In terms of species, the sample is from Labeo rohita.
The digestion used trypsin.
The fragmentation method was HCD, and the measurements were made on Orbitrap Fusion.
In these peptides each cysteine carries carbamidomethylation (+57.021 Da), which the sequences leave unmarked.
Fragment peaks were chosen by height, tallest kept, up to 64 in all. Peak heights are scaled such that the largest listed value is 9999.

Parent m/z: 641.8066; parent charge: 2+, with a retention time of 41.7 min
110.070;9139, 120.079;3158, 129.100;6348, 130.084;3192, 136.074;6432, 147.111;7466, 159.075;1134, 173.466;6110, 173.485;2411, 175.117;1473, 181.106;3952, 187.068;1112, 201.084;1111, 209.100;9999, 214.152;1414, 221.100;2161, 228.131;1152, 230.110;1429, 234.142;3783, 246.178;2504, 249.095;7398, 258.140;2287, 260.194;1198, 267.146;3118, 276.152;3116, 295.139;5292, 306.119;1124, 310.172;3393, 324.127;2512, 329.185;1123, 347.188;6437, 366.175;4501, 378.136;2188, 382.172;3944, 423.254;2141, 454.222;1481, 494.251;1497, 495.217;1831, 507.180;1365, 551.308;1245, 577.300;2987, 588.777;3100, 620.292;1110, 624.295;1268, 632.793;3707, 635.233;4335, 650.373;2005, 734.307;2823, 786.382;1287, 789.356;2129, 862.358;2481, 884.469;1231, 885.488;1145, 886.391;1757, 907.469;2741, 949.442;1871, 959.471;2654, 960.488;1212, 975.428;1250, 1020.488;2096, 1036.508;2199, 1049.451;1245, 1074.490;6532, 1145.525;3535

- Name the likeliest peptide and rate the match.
  HADGLFTSGYSK - very strong

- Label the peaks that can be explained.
  147.111 y1, 234.142 y2, 454.222 y4, 789.356 y7, 959.471 y9, 1074.490 y10, 1145.525 y11, 209.100 b2, 324.127 b3, 886.391 b9, 1049.451 b10, 129.100 y1-H2O, 130.084 y1-NH3, 624.295 y6-H2O, 306.119 b3-H2O, 181.106 a2, 632.793 p-H2O++, 110.070 imm(H), 120.079 imm(F), 136.074 imm(Y)